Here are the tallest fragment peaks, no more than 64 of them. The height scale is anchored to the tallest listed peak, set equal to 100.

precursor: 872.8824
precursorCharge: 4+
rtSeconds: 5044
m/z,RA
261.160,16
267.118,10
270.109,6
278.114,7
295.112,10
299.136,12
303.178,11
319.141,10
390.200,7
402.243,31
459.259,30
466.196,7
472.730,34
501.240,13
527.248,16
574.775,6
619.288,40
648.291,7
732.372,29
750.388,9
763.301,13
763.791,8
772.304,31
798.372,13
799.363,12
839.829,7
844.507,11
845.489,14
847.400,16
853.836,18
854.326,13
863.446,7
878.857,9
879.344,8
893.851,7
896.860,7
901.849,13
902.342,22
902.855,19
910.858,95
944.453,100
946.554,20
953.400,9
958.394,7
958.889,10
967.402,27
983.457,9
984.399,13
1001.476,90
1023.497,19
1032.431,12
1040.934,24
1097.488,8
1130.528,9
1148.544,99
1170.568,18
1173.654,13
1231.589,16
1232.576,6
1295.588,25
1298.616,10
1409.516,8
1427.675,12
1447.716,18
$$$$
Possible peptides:
1. LFPNSLDQTDM[+15.9949]HGDSEYNIM[+15.9949]FGPDIC[+57.0215]GPGTK	90%
Modifications: oxidation on M11, oxidation on M20 and carbamidomethylation on C26
Calculated monoisotopic mass: 3487.5007 Da
Mass error: -0.0 ppm
Bonds covered: 10 of 30
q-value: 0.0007
Neutral mass: 3487.500 Da
Stretches of unproven order: L1-F2, P3-N18, G27-K31
Annotated peaks: b_2 261.16; int(M[+15.9949]F-CO) 267.12; int(GPD) 270.11; int(YN) 278.11; int(M[+15.9949]F) 295.11; int(PNS) 299.14; y_5 459.26; y_9(2+) 472.73; y_10(2+) 501.24; int(PNSLD) 527.25; y_11(2+) 574.78; y_6 619.29; y_12(2+) 648.29; y_7 732.37; y_8 847.40; y_9 944.45; y_10-H2O 983.46; y_10 1001.48; b_18(2+) 1040.93; y_11-H2O 1130.53; y_11 1148.54; y_12 1295.59

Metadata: The sample under study is from Homo sapiens. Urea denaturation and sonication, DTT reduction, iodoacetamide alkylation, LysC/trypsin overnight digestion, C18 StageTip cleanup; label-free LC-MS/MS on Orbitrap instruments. Sample details: time: 1 h; method: label-free. Proteolytic enzyme: trypsin. These are HCD spectra.